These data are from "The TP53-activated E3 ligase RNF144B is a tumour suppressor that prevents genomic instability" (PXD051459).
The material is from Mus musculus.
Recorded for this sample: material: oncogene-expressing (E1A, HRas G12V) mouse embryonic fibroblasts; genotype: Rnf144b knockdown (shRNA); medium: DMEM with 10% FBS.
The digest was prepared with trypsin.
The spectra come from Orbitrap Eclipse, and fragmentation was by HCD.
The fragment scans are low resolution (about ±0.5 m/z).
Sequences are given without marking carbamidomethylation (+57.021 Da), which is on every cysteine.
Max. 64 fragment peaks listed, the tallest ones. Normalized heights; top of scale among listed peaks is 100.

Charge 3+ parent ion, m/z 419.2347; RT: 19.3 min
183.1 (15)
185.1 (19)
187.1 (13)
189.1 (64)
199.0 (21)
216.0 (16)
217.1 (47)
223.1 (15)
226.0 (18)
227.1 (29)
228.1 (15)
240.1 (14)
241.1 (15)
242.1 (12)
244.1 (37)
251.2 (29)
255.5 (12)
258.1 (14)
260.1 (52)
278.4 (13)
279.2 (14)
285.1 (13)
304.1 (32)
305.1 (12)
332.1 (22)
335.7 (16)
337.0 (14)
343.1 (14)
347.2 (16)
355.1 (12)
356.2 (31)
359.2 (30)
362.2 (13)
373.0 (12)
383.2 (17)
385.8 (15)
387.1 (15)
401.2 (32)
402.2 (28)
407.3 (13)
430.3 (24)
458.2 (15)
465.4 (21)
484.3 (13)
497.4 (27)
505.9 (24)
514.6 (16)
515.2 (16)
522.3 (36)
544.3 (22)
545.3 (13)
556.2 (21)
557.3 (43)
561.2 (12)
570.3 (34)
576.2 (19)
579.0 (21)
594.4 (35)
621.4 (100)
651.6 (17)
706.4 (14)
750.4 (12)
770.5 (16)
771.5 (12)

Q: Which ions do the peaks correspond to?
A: 260.1 = y2, 359.2 = y3, 430.3 = y4, 544.3 = y5, 514.6 = y9^2, 579.0 = y10^2

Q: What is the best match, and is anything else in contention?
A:
1) VKPEEENAVLK | 99%

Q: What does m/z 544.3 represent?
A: m/z 544.3 is identified as y5, representing the last 5 residues (NAVLK), charge 1+.

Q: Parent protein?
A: Anaphase-promoting complex subunit 1 (Anapc1, P53995), residues 274 to 284.